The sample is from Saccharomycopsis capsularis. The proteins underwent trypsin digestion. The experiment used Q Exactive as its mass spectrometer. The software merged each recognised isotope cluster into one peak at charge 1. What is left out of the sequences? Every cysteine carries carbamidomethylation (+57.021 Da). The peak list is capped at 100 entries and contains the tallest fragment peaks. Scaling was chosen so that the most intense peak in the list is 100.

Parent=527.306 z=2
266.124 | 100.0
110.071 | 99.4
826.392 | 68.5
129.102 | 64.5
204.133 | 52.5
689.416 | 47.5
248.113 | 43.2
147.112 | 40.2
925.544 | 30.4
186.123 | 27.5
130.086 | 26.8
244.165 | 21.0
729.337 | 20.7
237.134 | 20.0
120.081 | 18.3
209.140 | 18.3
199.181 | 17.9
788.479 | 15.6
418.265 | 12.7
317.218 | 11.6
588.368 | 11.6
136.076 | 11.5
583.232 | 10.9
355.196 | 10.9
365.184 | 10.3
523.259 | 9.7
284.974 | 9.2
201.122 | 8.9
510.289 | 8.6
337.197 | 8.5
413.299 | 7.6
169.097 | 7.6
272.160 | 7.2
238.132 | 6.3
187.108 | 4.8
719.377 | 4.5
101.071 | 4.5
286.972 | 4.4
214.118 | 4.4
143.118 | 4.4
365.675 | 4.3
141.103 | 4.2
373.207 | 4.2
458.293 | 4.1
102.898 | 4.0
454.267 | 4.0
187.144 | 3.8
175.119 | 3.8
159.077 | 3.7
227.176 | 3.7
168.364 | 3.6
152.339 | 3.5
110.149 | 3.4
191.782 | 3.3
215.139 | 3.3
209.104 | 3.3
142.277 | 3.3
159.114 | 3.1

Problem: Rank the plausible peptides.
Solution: GAHVTGITLGK, 0.99

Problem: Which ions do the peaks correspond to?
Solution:
| m/z | ion |
|---|---|
| 101.071 | a2 |
| 110.071 | H immonium |
| 129.102 | y1-H2O |
| 130.086 | y1-NH3 |
| 147.112 | y1 |
| 159.077 | internal-TG |
| 186.123 | y2-H2O |
| 187.108 | y2-NH3 |
| 187.144 | internal-IT-CO |
| 201.122 | internal-VT |
| 204.133 | y2 |
| 209.104 | internal-AH |
| 209.140 | internal-HV-CO |
| 215.139 | internal-IT |
| 237.134 | internal-HV |
| 238.132 | a3 |
| 248.113 | b3-H2O |
| 266.124 | b3 |
| 272.160 | internal-TGI |
| 317.218 | y3 |
| 373.207 | internal-TGIT |
| 418.265 | y4 |
| 454.267 | y9-H2O^2 |
| 523.259 | b6 |
| 588.368 | y6 |
| 689.416 | y7 |
| 719.377 | b8-H2O |
| 788.479 | y8 |
| 925.544 | y9 |